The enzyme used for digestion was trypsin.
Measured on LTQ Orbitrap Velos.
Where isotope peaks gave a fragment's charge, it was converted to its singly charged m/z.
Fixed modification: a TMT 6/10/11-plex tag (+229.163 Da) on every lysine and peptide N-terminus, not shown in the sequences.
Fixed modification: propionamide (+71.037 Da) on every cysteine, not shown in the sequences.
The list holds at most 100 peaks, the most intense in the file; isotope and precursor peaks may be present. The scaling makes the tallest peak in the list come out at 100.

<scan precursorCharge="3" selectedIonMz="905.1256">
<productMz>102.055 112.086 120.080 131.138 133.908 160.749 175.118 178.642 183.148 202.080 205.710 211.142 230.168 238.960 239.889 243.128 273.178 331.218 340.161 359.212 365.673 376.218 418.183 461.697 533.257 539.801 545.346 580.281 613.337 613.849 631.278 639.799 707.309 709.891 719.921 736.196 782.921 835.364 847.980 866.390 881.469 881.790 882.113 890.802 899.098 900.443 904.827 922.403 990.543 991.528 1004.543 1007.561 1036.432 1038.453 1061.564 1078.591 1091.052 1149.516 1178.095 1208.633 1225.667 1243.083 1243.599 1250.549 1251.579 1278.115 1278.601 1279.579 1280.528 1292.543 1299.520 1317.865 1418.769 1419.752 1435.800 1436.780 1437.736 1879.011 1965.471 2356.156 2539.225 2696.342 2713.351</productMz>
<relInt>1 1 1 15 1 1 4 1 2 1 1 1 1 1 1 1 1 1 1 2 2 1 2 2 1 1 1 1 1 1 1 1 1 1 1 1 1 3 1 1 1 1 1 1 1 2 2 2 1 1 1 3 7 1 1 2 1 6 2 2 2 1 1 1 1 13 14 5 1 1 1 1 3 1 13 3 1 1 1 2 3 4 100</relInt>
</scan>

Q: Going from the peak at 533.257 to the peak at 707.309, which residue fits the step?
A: The spacing comes out at 174.052. That corresponds to cysteine (C) with propionamide, residue mass 174.046.

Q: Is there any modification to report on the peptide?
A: Negative.

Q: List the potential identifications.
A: ECCQSNLEPLFAGYIETLRR (confident)

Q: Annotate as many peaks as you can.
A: {"102.055": "imm(E)", "112.086": "imm(R-17)", "120.080": "imm(F)", "131.138": "reporter ion", "175.118": "y1", "230.168": "tag ion", "273.178": "y4^2", "331.218": "y2", "359.212": "b1", "533.257": "b2", "539.801": "y9^2", "545.346": "y4", "613.337": "y10^2", "707.309": "b3", "709.891": "y12-17^2", "782.921": "y13^2", "835.364": "b4", "922.403": "b5", "990.543": "y8-17", "1007.561": "y8", "1036.432": "b6", "1061.564": "y9-17", "1078.591": "y9", "1091.052": "y18^2", "1149.516": "b7", "1178.095": "y19^2", "1208.633": "y10-17", "1225.667": "y10", "1418.769": "y12-17", "1435.800": "y12", "1879.011": "y16", "2539.225": "b19", "2713.351": "precursor"}

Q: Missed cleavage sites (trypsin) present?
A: The sequence shows 1: after R19.

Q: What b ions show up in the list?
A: b1, b2, b3, b4, b5, b6, b7 and b19.

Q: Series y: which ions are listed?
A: y1, y2, y4, y8, y9, y10, y12, y13, y16, y18 and y19.

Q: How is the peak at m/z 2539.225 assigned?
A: m/z 2539.225 = b19; the first 19 residues (ECCQSNLEPLFAGYIETLR), charge 1+.